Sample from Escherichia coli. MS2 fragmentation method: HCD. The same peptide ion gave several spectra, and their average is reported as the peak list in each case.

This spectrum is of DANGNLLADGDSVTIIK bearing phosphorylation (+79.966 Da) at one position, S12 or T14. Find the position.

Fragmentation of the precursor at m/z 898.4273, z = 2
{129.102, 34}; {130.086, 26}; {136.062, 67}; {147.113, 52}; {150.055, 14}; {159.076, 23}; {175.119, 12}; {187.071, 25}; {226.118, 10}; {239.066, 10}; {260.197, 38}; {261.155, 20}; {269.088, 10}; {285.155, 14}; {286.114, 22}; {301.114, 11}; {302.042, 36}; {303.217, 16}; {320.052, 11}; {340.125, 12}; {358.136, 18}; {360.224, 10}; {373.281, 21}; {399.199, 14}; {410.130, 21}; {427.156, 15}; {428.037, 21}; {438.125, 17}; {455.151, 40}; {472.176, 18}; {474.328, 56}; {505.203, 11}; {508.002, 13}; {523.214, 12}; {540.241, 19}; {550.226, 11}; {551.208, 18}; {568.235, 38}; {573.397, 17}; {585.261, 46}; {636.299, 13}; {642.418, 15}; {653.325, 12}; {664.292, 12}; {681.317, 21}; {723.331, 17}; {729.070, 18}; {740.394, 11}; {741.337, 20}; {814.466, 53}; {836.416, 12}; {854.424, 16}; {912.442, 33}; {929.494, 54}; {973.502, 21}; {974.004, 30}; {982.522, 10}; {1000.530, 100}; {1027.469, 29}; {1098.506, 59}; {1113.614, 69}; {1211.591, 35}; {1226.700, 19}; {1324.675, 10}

y4 at 474.328 and y5 at 573.397: consistent with S12, not with T14. The peptide is DANGNLLADGDS(ph)VTIIK; the site is S12.

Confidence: 0.99
Ions assigned: y1-H2O 129.102, y1-NH3 130.086, y1 147.113, a2 159.076, b2 187.071, y2 260.197, internal-GNL 285.155, internal-NGN 286.114, b3 301.114, b4-H2O 340.125, b4 358.136, y3 373.281, internal-NGNL 399.199, b5-NH3 455.151, b5 472.176, y4 474.328, b6-NH3 568.235, y5 573.397, b6 585.261, y6-H3PO4 642.418, b7-NH3 681.317, y6 740.394, y8-H3PO4 814.466, y8 912.442, y9-H3PO4 929.494, y10-H3PO4 1000.530, y9 1027.469, y10 1098.506, y11-H3PO4 1113.614, y11 1211.591, y12-H3PO4 1226.700, y12 1324.675